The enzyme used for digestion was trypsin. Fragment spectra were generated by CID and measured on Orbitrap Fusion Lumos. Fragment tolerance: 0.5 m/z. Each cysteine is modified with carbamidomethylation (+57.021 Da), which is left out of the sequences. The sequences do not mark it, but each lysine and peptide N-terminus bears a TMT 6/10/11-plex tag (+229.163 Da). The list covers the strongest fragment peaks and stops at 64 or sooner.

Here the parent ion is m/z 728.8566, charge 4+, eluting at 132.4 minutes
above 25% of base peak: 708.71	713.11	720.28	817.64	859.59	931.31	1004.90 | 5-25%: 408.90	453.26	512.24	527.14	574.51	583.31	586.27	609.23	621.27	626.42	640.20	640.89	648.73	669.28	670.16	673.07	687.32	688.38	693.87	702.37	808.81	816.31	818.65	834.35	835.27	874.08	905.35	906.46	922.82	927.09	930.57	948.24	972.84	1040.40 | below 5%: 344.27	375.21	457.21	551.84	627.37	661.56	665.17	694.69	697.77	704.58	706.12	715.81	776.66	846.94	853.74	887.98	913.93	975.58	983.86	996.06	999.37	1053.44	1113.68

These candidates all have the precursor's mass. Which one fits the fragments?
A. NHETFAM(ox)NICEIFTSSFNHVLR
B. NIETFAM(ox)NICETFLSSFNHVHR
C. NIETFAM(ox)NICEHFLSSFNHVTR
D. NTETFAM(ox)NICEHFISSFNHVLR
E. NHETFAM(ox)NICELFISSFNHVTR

C, NIETFAM(ox)NICEHFLSSFNHVTR. Matched fragment ions of the b and y series: 6 for A, 20 for B, 26 for C, 7 for D and 11 for E.

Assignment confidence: 0.99
Ions assigned: y3 +VTR (375.21); y4 +H (512.24); y5 +N (626.42); y11++ (673.07); y13++ +CE (817.64); y14++ +I (874.08); y15++ +N (931.31); y16++ +M(ox) (1004.90); y17++ +A (1040.40); y17+++ (693.87); b2 +NI (457.21); b3 +E (586.27); b4 +T (687.32); b5 +F (834.35); b6 +A (905.35); b6++ (453.26); b10++ (720.28); y5-NH3 (609.23); b4-H2O (669.28); b4 isotope (688.38); b5 isotope (835.27)